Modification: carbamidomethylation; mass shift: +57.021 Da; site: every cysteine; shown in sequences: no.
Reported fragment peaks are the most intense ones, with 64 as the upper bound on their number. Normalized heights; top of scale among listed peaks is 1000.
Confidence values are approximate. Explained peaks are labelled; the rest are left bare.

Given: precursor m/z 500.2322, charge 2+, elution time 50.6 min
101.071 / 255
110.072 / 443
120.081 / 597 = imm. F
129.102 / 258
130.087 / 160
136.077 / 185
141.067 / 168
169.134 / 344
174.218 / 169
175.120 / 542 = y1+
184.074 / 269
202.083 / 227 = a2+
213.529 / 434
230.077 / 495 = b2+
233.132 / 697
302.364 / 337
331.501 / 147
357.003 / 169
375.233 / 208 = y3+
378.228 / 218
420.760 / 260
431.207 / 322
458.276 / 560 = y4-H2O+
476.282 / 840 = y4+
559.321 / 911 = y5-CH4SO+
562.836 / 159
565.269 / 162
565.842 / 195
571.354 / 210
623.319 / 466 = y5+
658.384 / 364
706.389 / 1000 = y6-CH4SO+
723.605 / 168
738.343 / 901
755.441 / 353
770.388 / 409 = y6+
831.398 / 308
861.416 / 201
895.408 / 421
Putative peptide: NDFM(+15.99)TSLR
Estimated probability: 0.99
Formula: C41H66N12O15S | Share of listed intensity explained: 43% | Cleavages seen: 5 of 7 | Protein's organism: Saccharomyces cerevisiae | Neutral mass: 998.450 Da

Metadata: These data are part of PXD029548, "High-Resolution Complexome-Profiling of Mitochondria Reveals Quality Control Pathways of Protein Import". Organism: Saccharomyces cerevisiae. The sample: material: isolated mitochondria; extract: digitonin-solubilised protein complexes, blue native gel slice; fraction: gel slice 113. Proteins were cut into peptides with trypsin. Instrument for these spectra: Orbitrap Exploris 480.